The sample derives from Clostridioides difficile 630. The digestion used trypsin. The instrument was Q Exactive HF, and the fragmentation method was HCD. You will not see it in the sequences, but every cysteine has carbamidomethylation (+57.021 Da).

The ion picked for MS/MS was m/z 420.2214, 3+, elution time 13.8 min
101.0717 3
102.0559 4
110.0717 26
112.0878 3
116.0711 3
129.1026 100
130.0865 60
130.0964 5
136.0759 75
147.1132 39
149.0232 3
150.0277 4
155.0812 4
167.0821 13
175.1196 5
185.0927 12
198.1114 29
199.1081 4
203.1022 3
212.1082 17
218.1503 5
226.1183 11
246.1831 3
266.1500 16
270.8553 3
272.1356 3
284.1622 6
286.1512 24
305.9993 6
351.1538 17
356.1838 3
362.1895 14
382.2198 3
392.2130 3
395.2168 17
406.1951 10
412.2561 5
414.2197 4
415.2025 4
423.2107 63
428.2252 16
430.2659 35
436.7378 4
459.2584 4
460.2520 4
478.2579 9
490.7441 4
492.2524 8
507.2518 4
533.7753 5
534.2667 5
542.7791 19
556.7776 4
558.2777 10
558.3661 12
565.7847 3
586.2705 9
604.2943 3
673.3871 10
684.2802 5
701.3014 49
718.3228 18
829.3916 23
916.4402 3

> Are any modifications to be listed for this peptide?
No reportable modification.

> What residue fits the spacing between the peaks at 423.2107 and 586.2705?
The spacing comes out at 163.0598. That corresponds to tyrosine (Y), residue mass 163.0633.

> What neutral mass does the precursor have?
A neutral mass of 1257.642 Da follows from (m/z − 1.00728) × 3.

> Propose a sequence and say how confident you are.
REHYDKPSVK
Posterior probability: 99%

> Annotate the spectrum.
- 102.0559: E immonium
- 110.0717: H immonium
- 112.0878: R-NH3 immonium
- 129.1026: y1-H2O
- 130.0865: y1-NH3
- 136.0759: Y immonium
- 147.1132: y1
- 167.0821: internal-PS-H2O
- 185.0927: internal-PS
- 203.1022: b3-H2O^2
- 212.1082: b3^2
- 246.1831: y2
- 266.1500: internal-PSV-H2O
- 284.1622: internal-PSV
- 286.1512: b2
- 351.1538: b5^2
- 395.2168: a3
- 406.1951: b6-H2O^2
- 412.2561: y4-H2O
- 414.2197: precursor-H2O^3
- 415.2025: b6^2
- 423.2107: b3
- 430.2659: y4
- 478.2579: y8-H2O^2
- 542.7791: y9-H2O^2
- 556.7776: b9^2
- 558.2777: a4
- 558.3661: y5
- 586.2705: b4
- 673.3871: y6
- 684.2802: b5-NH3
- 701.3014: b5
- 829.3916: b6